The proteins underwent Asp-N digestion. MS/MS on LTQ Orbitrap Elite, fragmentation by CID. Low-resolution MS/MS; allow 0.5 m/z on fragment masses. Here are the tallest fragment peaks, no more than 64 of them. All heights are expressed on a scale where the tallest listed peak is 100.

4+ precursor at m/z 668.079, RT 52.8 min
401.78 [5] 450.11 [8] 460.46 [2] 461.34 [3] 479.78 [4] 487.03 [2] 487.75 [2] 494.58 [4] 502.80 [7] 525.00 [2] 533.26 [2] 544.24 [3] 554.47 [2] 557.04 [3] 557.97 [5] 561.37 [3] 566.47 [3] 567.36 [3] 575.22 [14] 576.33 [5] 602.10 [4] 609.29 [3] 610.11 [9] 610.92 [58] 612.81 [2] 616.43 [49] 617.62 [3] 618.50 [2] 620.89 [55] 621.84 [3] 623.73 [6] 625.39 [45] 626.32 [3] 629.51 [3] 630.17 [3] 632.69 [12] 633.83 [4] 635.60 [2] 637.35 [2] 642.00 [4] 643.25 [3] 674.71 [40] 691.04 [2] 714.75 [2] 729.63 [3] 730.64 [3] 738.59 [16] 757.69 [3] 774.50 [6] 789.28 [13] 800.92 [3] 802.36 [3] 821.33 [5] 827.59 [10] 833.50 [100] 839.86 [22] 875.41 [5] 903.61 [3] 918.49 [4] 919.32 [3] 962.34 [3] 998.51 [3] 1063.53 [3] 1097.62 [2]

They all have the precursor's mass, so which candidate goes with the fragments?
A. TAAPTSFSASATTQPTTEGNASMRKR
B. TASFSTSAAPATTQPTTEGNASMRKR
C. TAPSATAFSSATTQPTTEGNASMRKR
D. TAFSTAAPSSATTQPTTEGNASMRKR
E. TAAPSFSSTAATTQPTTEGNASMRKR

TAPSATAFSSATTQPTTEGNASMRKR, labeled C.

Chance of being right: 99%
Peak identities:
833.50	y24+++
674.71	y12++
839.86	y15++
738.59	y13++
575.22	y10++
789.28	y14++
918.49	y17++